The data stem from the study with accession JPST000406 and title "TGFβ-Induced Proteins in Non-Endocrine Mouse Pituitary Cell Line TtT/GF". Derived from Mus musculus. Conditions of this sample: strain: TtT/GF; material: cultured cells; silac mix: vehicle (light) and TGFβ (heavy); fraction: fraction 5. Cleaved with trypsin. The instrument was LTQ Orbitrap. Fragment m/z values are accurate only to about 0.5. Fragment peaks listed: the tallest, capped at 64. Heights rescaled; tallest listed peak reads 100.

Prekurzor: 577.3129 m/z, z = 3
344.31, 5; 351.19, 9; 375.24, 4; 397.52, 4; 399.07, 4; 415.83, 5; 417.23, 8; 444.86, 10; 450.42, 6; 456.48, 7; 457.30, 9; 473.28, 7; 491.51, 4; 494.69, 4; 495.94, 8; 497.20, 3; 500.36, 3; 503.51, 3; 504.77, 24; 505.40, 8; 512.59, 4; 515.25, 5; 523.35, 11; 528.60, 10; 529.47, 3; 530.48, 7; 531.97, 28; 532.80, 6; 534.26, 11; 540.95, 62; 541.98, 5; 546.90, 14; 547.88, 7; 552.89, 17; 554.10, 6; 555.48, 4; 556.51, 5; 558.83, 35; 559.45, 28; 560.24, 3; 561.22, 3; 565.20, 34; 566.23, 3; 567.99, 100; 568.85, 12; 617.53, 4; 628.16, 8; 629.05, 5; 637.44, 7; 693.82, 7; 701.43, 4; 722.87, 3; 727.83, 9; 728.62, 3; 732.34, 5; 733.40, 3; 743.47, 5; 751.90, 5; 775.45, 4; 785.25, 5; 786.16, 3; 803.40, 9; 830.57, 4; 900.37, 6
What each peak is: {"344.31": "y2 +YR(+6)", "457.30": "y3 +I", "900.37": "y8", "727.83": "y13 2+", "701.43": "b6", "351.19": "b6 2+", "830.57": "b7 +E"}
Rank 1: IR(+6)PTVQEDGGDVIYR(+6) - good
PTMs: a heavy SILAC label on R2 and a heavy SILAC label on R15; Calculated monoisotopic mass: 1728.9198 Da; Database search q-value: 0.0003; Source protein: NFU1 iron-sulfur cluster scaffold homolog, mitochondrial (Nfu1, Q9QZ23); Measured neutral mass: 1728.917 Da